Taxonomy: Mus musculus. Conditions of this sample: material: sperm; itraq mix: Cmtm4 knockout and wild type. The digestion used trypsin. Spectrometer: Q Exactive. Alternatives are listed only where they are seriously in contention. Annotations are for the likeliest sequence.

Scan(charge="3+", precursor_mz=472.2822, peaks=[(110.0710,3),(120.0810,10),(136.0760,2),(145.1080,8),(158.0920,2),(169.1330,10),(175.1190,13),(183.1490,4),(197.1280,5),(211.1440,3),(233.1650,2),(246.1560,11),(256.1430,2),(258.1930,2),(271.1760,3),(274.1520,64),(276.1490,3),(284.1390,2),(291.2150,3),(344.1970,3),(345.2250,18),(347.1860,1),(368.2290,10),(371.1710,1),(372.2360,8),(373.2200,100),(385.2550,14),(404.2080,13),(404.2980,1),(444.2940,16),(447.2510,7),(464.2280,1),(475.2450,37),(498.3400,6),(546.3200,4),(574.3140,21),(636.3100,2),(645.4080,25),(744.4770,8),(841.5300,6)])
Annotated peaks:
175.1190  y1
385.2550  y3
498.3400  y4
645.4080  y5
744.4770  y6
841.5300  y7
276.1490  b1
347.1860  b2
404.2080  b3
475.2450  b4
574.3140  b5
158.0920  y1-NH3
271.1760  y2-NH3
368.2290  y3-NH3
447.2510  a4
546.3200  a5
344.1970  int PVF
120.0810  Imm-F
145.1080  tag ion
Matches:
1. (itraq4)-MAGAVPVFIPLR (prob. 99%)
Modifications: an iTRAQ 4-plex tag on the N-terminus
Molecular formula: C64[13C]3H111N16[15N]O14S
Monoisotopic mass: 1413.8288 Da
Precursor error: -2.9 ppm
Cleavages seen: 10 of 11
From protein: Kynurenine--oxoglutarate transaminase 3 (Kyat3, Q71RI9)
Precursor neutral mass: 1413.825 Da